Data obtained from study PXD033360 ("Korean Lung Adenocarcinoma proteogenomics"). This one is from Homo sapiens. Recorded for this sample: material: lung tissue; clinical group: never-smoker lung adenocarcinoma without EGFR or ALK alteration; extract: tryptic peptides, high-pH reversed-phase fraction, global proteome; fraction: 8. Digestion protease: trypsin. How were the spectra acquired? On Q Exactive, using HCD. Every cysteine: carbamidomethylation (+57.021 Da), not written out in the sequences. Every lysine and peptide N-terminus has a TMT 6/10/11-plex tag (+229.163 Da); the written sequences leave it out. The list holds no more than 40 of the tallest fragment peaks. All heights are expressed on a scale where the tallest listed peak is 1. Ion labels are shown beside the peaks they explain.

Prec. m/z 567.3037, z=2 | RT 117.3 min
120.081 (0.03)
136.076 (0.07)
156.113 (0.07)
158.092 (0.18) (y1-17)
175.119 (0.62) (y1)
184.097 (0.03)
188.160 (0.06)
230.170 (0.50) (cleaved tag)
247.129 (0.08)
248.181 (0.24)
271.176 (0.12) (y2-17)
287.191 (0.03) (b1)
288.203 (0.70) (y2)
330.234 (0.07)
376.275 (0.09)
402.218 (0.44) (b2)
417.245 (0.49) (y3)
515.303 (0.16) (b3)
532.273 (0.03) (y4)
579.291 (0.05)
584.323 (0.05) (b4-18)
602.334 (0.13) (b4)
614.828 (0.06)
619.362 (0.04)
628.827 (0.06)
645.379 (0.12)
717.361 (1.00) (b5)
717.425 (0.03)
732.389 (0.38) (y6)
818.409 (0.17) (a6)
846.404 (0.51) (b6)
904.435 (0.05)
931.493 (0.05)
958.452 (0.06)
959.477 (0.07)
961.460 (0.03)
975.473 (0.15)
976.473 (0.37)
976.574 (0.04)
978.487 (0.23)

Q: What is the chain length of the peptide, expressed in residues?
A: It contains 8 residues.

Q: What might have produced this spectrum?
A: GDLSDELR
Assignment confidence: 0.99

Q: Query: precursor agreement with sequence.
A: The error is +0.1 ppm, given a calculated m/z of 567.3036.